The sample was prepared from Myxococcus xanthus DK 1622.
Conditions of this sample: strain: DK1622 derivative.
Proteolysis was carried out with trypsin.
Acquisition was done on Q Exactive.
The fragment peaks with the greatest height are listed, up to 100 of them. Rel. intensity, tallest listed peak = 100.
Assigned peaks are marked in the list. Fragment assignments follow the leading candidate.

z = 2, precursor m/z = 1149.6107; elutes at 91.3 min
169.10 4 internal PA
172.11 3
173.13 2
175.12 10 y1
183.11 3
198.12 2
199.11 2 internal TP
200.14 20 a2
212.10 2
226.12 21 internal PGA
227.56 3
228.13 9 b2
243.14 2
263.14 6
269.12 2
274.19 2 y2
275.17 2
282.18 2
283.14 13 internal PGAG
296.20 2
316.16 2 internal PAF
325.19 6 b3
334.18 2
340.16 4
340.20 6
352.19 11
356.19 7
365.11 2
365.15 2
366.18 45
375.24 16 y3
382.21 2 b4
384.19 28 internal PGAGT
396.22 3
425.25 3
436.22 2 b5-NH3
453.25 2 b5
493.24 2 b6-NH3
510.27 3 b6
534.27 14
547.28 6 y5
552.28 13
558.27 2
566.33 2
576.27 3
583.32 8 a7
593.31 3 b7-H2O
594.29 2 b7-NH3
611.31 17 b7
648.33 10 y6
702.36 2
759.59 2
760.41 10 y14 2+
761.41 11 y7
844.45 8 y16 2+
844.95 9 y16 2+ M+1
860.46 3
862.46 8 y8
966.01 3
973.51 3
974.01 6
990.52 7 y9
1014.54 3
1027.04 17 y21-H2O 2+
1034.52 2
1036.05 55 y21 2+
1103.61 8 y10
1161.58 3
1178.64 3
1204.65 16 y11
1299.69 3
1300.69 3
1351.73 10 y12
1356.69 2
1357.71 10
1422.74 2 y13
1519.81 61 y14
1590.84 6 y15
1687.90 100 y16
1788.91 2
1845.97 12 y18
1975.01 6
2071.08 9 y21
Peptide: NLPGAGTPAPAFTLQTLTGDTVR
Assignment confidence: 99%
Modifications: none
Chemical formula: C101H164N28O33
Monoisotopic mass: 2297.2016 Da
Precursor error: +2.3 ppm
Cleavages seen: 20 of 22
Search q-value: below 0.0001
Source protein: Thioredoxin domain-containing protein (MXAN_4816, Q1D2Z6)
Position in protein: 49-71
Organism: Myxococcus xanthus